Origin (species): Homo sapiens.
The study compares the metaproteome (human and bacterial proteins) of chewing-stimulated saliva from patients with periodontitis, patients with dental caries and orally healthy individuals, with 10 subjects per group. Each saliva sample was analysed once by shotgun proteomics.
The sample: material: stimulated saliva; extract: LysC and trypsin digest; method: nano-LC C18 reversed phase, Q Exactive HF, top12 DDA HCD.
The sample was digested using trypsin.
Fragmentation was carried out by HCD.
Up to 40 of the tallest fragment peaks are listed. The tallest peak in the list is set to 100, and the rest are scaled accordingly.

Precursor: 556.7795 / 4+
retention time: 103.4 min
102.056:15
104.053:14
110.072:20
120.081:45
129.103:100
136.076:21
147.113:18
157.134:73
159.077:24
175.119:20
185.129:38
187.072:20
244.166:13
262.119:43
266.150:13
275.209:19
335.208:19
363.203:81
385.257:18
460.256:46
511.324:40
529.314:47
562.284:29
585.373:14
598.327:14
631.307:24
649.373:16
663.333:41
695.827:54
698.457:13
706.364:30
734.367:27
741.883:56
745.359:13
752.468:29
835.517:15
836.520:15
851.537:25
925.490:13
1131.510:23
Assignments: 102.06 = imm(E) | 110.07 = imm(H) | 175.12 = y1 | 385.26 = y3 | 585.37 = y5 | 698.46 = y6 | 835.52 = y7 | 836.52 = y7 M+1
Candidate sequences:
  NEWKALASEC[Carbamidomethyl]AQ[Deamidated]HLSLPLR 90%
Modified residues: carbamidomethylation on C10 and deamidation on Q12; Mass error: -9.8 ppm; Intensity explained: 11%; Bond coverage: 5 of 18; From protein: Peptidoglycan recognition protein 1 (PGLYRP1, O75594); Organism: Homo sapiens; Precursor neutral mass: 2223.089 Da; Residues whose order the peaks leave open: N1-Q12, S15-L16, P17-L18